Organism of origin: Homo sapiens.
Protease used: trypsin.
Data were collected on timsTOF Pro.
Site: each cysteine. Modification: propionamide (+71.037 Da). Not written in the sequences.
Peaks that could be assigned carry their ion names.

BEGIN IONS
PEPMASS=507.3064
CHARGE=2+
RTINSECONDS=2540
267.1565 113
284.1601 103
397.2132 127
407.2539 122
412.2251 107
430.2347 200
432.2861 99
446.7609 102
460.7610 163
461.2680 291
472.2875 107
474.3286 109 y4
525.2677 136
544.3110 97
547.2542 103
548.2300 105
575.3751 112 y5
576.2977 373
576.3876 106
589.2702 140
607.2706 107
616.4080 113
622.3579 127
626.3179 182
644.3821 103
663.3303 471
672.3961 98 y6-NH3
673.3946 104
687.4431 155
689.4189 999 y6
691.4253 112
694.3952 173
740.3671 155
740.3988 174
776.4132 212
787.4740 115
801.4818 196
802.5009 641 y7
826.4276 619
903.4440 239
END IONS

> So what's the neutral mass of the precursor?
The expression (m/z − 1.00728) × 2 evaluates to 1012.598 Da.

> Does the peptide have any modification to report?
No modification to report.

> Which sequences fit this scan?
NPINTTLLK
Est. probability: 0.99

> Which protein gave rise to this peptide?
Protein NDRG3 (NDRG3, Q9UGV2), residues 278 to 286.